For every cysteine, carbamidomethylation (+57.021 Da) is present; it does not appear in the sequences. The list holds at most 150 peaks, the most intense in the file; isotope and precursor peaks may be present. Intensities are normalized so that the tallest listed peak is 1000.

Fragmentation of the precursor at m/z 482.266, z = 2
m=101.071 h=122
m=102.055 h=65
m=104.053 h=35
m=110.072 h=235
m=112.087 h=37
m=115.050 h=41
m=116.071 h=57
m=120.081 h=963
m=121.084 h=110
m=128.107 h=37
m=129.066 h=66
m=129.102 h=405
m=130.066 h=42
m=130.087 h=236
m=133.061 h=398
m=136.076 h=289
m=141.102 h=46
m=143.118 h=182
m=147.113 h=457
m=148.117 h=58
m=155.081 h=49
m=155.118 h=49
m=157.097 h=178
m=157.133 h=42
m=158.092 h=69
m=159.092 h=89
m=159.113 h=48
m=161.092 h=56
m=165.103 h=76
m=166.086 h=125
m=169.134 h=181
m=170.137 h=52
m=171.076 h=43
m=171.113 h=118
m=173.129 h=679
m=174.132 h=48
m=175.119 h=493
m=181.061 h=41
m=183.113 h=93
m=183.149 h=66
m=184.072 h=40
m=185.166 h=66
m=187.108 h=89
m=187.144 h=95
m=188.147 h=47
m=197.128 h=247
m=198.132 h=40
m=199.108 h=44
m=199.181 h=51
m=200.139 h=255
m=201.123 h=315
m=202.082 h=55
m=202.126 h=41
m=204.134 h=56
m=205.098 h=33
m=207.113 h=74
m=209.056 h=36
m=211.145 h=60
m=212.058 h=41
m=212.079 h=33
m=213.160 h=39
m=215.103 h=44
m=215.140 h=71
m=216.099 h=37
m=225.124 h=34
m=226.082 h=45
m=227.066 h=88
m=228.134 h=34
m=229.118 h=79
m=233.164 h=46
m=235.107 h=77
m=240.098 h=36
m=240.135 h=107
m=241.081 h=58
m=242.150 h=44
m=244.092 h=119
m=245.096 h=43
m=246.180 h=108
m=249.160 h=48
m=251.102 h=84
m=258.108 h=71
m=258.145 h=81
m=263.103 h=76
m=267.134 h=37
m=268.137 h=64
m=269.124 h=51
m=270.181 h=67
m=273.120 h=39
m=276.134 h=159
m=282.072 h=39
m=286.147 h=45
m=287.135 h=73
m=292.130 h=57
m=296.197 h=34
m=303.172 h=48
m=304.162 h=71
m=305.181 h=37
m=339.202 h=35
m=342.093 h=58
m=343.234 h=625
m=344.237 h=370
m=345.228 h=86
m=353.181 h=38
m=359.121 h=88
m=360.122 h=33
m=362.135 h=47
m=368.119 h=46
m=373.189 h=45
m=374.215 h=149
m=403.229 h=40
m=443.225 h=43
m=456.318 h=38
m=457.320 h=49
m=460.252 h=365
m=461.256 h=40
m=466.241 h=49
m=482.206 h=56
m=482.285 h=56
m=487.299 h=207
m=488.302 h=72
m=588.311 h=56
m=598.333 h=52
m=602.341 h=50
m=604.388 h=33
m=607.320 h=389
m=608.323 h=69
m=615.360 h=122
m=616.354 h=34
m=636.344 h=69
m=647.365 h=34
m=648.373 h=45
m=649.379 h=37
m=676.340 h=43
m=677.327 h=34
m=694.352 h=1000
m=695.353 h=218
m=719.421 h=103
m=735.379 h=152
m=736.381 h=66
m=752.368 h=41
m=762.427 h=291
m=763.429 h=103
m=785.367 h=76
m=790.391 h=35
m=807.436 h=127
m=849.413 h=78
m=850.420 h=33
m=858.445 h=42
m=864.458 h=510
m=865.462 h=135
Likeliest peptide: VGISFGVER - secure, 99%
PTMs: none; Molecular formula: C43H70N12O13; From protein: Histidine--tRNA ligase, mitochondrial (HTS1, P07263); Location: 398-406; Taxon: Saccharomyces cerevisiae; Peptide ends: one end was not made by the enzyme
Peak assignments: 175.119 y1, 304.162 y2, 403.229 y3, 460.252 y4, 607.320 y5, 694.352 y6, 807.436 y7, 864.458 y8, 157.097 b2, 270.181 b3, 158.092 y1-NH3, 287.135 y2-NH3, 443.225 y4-NH3, 676.340 y6-H2O, 677.327 y6-NH3, 339.202 b4-H2O, 129.102 a2, 240.135 internal-GIS-H2O, 258.145 internal-GIS, 292.130 internal-SFG, 102.055 imm E, 112.087 imm R-NH3, 120.081 imm F, 121.084 imm F 13C, 461.256 y4 13C, 608.323 y5 13C, 695.353 y6 13C, 865.462 y8 13C

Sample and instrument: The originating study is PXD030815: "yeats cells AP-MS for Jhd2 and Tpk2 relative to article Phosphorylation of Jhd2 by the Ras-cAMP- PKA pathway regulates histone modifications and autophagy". Sample: Saccharomyces cerevisiae. Sample conditions: material: affinity-purified protein complexes from cell lysate; medium: YPD rich medium; time: grown to OD600 1.0; extract: anti-FLAG or IgG bead affinity purification, on-bead trypsin digest. Digested with trypsin. The measurements used Q Exactive HF as the mass spectrometer and HCD for fragmentation.